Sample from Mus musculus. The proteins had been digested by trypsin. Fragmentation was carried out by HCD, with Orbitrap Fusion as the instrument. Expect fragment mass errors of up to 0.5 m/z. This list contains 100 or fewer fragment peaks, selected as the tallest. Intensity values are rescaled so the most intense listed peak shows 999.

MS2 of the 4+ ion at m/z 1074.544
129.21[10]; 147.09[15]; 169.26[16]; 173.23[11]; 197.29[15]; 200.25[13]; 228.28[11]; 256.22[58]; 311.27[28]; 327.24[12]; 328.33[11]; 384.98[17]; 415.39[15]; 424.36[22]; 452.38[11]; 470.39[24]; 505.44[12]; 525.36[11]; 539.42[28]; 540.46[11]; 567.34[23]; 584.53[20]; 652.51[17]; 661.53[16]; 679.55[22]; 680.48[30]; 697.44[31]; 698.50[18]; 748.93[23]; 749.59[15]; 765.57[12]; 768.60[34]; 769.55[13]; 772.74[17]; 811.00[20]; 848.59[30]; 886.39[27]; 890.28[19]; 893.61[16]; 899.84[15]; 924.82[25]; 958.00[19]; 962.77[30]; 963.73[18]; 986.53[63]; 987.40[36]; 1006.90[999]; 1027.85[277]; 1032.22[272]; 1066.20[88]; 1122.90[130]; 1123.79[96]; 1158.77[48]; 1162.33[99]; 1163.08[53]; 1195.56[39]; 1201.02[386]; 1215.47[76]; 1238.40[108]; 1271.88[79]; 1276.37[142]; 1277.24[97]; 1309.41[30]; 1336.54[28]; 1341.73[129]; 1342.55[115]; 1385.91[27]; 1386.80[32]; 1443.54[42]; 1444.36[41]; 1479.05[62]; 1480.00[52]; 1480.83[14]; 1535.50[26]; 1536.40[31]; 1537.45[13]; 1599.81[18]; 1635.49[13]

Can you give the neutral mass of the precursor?
The m/z less the proton mass (1.00728), all multiplied by 4, is 4294.147 Da.

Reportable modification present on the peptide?
None to report.

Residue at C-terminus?
Lysine, i.e. K.

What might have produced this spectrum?
  ATTPVNIDSQAQLADDILNAPHPDMFKEQQLQIFNLMK (confident)

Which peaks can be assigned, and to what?
1006.90 -> y8; 1122.90 -> y18++; 1271.88 -> y21++; 1385.91 -> y23++; 1479.05 -> y25++; 1535.50 -> y26++; 1162.33 -> y30+++; 1238.40 -> y32+++; 1276.37 -> y33+++; 1341.73 -> y35+++; 470.39 -> b5; 584.53 -> b6; 697.44 -> b7; 256.22 -> b3-H2O; 567.34 -> b6-NH3; 680.48 -> b7-NH3; 1066.20 -> b21-H2O++; 698.50 -> b7 13C